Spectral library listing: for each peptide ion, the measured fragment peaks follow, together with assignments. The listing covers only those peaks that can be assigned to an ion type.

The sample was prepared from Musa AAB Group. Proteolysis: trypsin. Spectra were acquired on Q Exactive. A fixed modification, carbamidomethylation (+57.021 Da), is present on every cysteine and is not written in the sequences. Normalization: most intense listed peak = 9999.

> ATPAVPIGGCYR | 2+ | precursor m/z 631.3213
136.08, 695 [imm Y]
145.10, 774 [a2]
169.10, 6098 [internal-PA]
175.12, 676 [y1]
268.17, 4099 [internal-PAV]
323.17, 363 [b4-H2O]
341.18, 1855 [b4]
411.70, 1063 [y7++]
422.24, 780 [b5-H2O]
440.25, 784 [b5]
545.28, 731 [y10++]
612.25, 705 [y5]
822.39, 9999 [y7]
921.46, 580 [y8]
1089.55, 494 [y10]
Probability: 0.99

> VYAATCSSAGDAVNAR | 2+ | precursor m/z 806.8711
133.04, 455 [imm C(cam)]
136.08, 5815 [imm Y]
175.12, 1389 [y1]
246.16, 3298 [y2]
262.09, 843 [internal-TC]
263.14, 9999 [b2]
306.14, 1427 [internal-YAA]
334.17, 9525 [b3]
360.20, 2951 [y3]
377.22, 762 [a4]
405.21, 1522 [b4]
459.27, 1033 [y4]
488.25, 1628 [b5-H2O]
506.27, 658 [b5]
530.30, 4577 [y5]
645.33, 964 [y6]
648.28, 840 [b6-H2O]
667.30, 956 [y14-NH3++]
702.35, 6288 [y7]
748.33, 715 [y15-H2O++]
773.39, 3755 [y8]
860.42, 5595 [y9]
947.45, 7846 [y10]
1107.49, 7919 [y11]
1208.53, 7382 [y12]
1279.57, 4055 [y13]
1350.61, 3706 [y14]
Probability: 0.99

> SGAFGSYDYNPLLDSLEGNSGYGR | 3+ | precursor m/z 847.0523
216.10, 1628 [b3]
232.14, 1149 [y2]
243.13, 895 [internal-LE]
439.25, 1863 [internal-PLLD]
452.23, 1601 [y4]
539.26, 1550 [y5]
653.30, 1380 [y6]
710.32, 8822 [y7]
839.36, 9999 [y8]
952.45, 2270 [y9]
1039.48, 2795 [y10]
1044.40, 1004 [b10-H2O]
1045.39, 1324 [b10-NH3]
1062.41, 5746 [b10]
1154.50, 5273 [y11]
1267.59, 2658 [y12]
1272.55, 1154 [b12]
Probability: 0.99